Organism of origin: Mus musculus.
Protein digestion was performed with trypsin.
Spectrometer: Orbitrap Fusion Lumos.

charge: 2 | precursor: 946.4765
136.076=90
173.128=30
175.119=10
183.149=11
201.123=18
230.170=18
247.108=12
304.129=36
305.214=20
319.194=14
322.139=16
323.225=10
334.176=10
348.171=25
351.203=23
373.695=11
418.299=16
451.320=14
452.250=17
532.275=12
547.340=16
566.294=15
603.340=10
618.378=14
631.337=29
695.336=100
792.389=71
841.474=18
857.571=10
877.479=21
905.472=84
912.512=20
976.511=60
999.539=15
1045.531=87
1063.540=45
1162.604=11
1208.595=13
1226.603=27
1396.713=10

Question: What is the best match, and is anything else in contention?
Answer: [TMTpro]-M[Oxidation]NEPLASYLGYTVN - almost certain, 99%

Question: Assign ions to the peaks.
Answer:
- 452.250: b1
- 566.294: b2
- 695.336: b3
- 792.389: b4
- 905.472: b5
- 976.511: b6
- 1063.540: b7
- 1226.603: b8
- 1396.713: b10
- 631.337: b3-CH4SO
- 841.474: b5-CH4SO
- 912.512: b6-CH4SO
- 999.539: b7-CH4SO
- 1045.531: b7-H2O
- 1162.604: b8-CH4SO
- 1208.595: b8-H2O
- 877.479: a5
- 173.128: int(TV-CO)
- 201.123: int(TV)
- 304.129: int(ASY-H2O)
- 322.139: int(ASY)
- 334.176: int(YLG)
- 532.275: int(PLASY)
- 136.076: imm(Y)
- 305.214: intact tag

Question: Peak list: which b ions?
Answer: b1, b2, b3, b4, b5, b6, b7, b8 and b10.

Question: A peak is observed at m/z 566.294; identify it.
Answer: The peak at m/z 566.294 is the ion b2, which here means the first 2 residues (MN), charge 1+.

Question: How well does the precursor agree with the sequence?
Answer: Theory gives m/z 946.4752; the error is then +1.4 ppm.